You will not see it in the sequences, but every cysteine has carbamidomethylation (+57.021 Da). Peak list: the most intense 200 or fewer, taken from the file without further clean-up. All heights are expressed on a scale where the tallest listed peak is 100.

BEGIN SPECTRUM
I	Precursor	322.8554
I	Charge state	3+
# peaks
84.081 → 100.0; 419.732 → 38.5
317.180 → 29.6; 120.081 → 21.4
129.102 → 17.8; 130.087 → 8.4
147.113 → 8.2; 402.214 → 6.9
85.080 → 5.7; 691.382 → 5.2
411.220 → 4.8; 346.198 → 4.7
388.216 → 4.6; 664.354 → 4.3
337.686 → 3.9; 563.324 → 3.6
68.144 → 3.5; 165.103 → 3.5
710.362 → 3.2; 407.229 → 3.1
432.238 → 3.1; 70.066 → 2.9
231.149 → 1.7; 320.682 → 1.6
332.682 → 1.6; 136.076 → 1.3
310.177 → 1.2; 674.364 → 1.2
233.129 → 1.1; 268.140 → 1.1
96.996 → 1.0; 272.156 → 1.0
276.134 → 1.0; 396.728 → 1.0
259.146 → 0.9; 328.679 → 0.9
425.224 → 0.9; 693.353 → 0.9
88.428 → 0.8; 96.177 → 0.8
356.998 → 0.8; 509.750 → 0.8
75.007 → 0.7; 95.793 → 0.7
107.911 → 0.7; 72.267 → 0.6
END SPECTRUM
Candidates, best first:
#1 KFQRPYK, 99%
Mods: none
Formula: C46H71N13O10
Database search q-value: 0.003
Specificity: one end was not made by the enzyme
Order not shown by the fragments: Q3-R4
Marked peaks:
ion	m/z
y1 +K	147.113
y2 +Y	310.177
y3 +P	407.229
y5 +QR	691.382
y5^2	346.198
y6^2 +F	419.732
y1-H2O	129.102
y1-NH3	130.087
y5-NH3	674.364
y5-NH3^2	337.686
y6-NH3^2	411.220
b2-NH3	259.146
b4-NH3^2	272.156
b5-NH3^2	320.682
b6-NH3^2	402.214
precursor-NH3^3	317.180
int FQ	276.134
int FQR	432.238
P immonium	70.066
K-NH3 immonium	84.081
F immonium	120.081
Y immonium	136.076

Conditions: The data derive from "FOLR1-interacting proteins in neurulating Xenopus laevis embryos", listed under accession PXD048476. The sample under study is from Xenopus laevis. The peptides result from digestion with trypsin. Instrument used: Q Exactive.